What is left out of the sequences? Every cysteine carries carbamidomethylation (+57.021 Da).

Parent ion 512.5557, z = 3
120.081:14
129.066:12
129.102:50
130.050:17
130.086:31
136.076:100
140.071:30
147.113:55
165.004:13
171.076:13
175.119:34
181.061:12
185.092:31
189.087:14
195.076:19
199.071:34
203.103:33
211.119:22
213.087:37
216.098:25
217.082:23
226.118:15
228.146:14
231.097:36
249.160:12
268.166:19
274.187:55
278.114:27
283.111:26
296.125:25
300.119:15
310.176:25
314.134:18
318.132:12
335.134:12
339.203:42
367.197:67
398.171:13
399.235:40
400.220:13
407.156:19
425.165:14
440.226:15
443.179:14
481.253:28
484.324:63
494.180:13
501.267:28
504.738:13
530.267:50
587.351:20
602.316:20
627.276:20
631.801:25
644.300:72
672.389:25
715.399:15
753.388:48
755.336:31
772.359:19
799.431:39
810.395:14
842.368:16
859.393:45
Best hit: ETTESESQNYGYK (confidence 0.99)
Calculated mass: 1534.6423 Da
Mass error: +1.9 ppm
Cleavages seen: 7 of 12
Precursor neutral mass: 1534.645 Da
Order taken from the database: E1-T2, T3-E6, N9-Y10
Assignments:
mz,ion
129.102,y1-H2O+
130.086,y1-NH3+
136.076,Imm-Y
147.113,y1+
203.103,a2+
213.087,b2-H2O+
231.097,b2+
300.119,int(TES-H2O)
310.176,y2+
314.134,b3-H2O+
318.132,int(TES)
335.134,int(NYG)
367.197,y3+
443.179,b4-H2O+
627.276,y5-NH3+
644.300,y5+
755.336,y6-NH3+
772.359,y6+
842.368,y7-NH3+
859.393,y7+

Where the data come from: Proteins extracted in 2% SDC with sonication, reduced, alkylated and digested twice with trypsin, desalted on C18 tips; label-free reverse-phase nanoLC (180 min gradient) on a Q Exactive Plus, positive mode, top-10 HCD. Sample details: organism: Synechococcus; treatment: cyanophage infection. Cleavage enzyme: trypsin. Precursor fragmentation: HCD.